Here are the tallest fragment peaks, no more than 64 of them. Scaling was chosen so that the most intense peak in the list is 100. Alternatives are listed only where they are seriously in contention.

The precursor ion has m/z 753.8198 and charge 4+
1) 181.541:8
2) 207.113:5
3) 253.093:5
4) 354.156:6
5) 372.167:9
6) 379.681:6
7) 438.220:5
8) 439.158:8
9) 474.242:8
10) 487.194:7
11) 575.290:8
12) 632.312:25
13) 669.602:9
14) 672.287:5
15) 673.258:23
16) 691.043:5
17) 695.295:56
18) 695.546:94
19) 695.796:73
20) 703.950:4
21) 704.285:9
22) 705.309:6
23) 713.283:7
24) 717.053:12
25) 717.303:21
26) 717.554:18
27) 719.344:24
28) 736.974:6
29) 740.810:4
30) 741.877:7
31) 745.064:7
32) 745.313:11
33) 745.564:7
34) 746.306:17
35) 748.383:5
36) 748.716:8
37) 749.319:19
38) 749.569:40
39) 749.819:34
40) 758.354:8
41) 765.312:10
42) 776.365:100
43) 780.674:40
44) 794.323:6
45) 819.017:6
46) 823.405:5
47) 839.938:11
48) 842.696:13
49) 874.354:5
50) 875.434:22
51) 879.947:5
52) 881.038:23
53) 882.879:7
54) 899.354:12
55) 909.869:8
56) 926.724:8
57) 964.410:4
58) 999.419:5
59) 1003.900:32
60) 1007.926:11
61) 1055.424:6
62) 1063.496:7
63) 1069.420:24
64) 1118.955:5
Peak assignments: -
Call: no confident match

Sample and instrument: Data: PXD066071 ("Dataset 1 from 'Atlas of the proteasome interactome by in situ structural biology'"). The specimen is from Homo sapiens. In situ photo-crosslinking (SDA, UV) of HCT116 cells with a tagged proteasome subunit, followed by pull-down and crosslinking mass spectrometry to map proteasome interactions. These runs are size-exclusion fractions of enriched crosslinked peptides from the 26S proteasome, measured with a BoxCar method. The proteins underwent trypsin digestion. For these measurements the instrument was Orbitrap Eclipse.